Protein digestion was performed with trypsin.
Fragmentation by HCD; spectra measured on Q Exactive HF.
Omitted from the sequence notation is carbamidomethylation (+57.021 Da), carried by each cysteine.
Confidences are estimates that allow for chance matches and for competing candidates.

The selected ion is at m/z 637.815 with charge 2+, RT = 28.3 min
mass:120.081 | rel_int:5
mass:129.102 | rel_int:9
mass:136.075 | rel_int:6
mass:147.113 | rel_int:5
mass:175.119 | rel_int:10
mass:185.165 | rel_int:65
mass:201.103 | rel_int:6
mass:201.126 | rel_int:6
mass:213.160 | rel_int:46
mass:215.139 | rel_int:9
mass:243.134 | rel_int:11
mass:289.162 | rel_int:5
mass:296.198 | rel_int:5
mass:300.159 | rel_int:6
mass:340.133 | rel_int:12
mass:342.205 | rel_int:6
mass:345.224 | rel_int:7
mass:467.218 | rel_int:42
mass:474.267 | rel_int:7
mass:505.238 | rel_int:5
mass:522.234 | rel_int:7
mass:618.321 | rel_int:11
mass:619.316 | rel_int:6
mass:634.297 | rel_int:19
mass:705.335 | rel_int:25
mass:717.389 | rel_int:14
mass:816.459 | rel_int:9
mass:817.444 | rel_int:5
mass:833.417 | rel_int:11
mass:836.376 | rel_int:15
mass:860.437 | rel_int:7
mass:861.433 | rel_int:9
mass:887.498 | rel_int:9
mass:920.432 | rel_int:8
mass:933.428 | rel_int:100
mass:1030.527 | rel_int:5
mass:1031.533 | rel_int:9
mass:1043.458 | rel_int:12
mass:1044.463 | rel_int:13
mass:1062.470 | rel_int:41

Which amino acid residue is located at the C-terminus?
Arginine (R).

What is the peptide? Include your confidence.
VIEPMACEGLR [99%]

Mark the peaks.
mz,ion
175.119,y1
345.224,y3
474.267,y4
634.297,y5
705.335,y6
836.376,y7
933.428,y8
467.218,y8²⁺
1062.470,y9
213.160,b2
342.205,b3
1044.463,y9-H2O
185.165,a2
215.139,IE-CO internal
243.134,IE internal